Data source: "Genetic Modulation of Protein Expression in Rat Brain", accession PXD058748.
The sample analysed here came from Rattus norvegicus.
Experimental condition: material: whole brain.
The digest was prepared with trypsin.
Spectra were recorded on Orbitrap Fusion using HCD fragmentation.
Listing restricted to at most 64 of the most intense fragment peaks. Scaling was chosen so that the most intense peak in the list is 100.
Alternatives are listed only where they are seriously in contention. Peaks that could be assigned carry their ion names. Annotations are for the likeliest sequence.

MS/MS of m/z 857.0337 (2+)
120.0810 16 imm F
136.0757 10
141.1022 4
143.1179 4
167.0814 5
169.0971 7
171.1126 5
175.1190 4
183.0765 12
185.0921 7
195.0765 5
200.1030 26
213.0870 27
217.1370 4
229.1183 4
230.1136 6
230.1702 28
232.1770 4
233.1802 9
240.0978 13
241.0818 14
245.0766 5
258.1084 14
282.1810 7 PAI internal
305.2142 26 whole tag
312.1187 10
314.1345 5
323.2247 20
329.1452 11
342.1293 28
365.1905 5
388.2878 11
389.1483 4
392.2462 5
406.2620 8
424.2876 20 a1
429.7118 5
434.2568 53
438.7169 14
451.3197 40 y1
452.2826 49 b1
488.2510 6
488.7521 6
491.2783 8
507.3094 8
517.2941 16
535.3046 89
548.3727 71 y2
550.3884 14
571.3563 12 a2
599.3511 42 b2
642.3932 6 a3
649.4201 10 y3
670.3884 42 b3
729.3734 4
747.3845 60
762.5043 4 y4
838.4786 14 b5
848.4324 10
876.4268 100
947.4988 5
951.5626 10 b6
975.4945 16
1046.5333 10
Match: (tmtpro)-FFAPAILTPK(tmtpro)
Chance of being right: 0.99
Not ruled out: n/a
Modifications: a TMTpro tag on the N-terminus and a TMTpro tag on K10; Theoretical neutral mass: 1712.0522 Da; Error: +0.4 ppm; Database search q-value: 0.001; Precursor neutral mass: 1712.053 Da